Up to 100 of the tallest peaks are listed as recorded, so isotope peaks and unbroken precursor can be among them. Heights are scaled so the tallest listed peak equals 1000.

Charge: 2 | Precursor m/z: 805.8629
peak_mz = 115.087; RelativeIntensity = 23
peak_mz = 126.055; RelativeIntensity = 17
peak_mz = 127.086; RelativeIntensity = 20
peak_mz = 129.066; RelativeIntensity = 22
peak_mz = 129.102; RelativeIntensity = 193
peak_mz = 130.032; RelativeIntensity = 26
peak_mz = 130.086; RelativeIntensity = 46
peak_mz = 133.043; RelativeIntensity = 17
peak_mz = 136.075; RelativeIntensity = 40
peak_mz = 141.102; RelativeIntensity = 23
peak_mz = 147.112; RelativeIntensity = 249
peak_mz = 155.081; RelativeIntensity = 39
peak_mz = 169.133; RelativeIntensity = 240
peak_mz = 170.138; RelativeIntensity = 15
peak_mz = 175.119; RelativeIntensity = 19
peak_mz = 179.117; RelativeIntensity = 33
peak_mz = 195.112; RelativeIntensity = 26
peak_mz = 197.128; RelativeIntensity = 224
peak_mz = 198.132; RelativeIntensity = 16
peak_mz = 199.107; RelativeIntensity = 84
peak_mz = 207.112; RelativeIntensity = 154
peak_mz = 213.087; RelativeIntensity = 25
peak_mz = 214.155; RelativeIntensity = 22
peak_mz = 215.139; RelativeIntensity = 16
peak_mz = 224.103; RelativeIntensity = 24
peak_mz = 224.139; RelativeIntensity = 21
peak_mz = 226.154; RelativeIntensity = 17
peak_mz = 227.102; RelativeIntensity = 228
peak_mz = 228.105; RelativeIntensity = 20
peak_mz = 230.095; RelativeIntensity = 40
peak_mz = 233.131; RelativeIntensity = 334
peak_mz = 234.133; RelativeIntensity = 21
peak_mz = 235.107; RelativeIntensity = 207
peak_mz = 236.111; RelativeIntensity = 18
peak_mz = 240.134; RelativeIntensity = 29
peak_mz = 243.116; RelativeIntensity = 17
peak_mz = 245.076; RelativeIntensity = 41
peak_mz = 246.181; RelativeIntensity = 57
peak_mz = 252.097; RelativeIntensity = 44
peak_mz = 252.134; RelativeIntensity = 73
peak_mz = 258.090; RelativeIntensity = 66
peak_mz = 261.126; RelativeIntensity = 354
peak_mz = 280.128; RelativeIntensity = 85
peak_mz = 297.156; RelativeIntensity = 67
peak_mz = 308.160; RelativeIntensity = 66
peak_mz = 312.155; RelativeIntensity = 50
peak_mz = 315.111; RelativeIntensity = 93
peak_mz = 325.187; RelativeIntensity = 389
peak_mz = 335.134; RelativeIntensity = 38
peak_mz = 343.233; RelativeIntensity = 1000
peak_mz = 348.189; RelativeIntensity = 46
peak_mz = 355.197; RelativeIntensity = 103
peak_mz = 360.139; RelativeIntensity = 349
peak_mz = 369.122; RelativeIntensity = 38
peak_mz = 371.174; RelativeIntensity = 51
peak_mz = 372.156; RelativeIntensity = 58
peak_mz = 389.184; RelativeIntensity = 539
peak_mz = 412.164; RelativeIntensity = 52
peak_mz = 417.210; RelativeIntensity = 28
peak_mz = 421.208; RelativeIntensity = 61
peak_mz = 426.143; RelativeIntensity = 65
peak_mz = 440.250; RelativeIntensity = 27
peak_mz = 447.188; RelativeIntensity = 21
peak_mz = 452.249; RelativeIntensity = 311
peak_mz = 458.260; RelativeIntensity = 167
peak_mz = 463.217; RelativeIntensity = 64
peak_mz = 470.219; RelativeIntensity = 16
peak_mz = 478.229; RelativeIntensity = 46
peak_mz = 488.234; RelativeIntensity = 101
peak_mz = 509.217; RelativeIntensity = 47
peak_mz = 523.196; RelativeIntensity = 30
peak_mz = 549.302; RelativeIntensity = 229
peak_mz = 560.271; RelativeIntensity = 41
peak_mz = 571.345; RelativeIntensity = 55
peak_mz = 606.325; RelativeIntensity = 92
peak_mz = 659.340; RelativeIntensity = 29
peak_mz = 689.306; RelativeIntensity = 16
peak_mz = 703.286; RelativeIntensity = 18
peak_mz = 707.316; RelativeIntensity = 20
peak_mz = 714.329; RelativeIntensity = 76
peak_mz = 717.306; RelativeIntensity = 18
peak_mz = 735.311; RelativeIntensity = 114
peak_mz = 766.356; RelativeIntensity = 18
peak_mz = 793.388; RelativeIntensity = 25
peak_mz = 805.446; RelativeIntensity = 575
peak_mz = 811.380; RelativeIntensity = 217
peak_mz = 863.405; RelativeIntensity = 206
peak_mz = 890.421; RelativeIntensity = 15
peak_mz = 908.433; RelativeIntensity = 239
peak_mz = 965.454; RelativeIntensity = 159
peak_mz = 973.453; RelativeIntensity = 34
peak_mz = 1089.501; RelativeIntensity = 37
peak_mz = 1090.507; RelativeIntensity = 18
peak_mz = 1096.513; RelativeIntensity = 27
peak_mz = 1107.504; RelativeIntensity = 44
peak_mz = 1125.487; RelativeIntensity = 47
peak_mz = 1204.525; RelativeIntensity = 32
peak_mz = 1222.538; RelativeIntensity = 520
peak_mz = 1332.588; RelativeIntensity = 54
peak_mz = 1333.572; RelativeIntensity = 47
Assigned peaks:
m/z 360.139: y3
m/z 488.234: y4
m/z 714.329: y6
m/z 811.380: y7
m/z 908.433: y8
m/z 965.454: y9
m/z 1125.487: y10
m/z 1222.538: y11
m/z 261.126: b2
m/z 389.184: b3
m/z 703.286: b6
m/z 245.076: y2-H2O
m/z 470.219: y4-H2O
m/z 890.421: y8-H2O
m/z 1204.525: y11-H2O
m/z 1332.588: y12-H2O
m/z 1333.572: y12-NH3
m/z 197.128: b2-CH4SO
m/z 243.116: b2-H2O
m/z 325.187: b3-CH4SO
m/z 371.174: b3-H2O
m/z 372.156: b3-NH3
m/z 233.131: a2
m/z 252.134: int. GPP
m/z 315.111: int. PC[+57.0215]G
m/z 355.197: int. PEK
m/z 412.164: int. PC[+57.0215]GP
m/z 421.208: int. PPPE
m/z 452.249: int. PPEK
m/z 509.217: int. PC[+57.0215]GPP
m/z 549.302: int. PPPEK
m/z 133.043: immonium C(cam)
m/z 198.132: b2-CH4SO isotope
m/z 234.133: a2 isotope
Assignment: M[+15.9949]LQPC[+57.0215]GPPPEKPED [99%]
Modifications: oxidation on M1 and carbamidomethylation on C5
Calculated mass: 1609.7116 Da
Error: -0.2 ppm
Bonds covered: 9 of 13
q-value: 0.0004
From protein: Splicing factor 3B subunit 5 (LOC118277308, A0A2H1V217)
Protein positions: 72-85
Species: Spodoptera frugiperda
Measured neutral mass: 1609.711 Da

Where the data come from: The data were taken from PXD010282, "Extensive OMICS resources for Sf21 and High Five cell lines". The study covers Spodoptera frugiperda and Trichoplusia ni. Sample conditions: strain: Sf21; material: cells; extract: tryptic peptides, high pH reversed-phase prefractionated; method: MaxQuant Andromeda peak list, HCD FTMS. Enzyme: trypsin. Charge deconvolution was applied to those fragments whose charge was readable.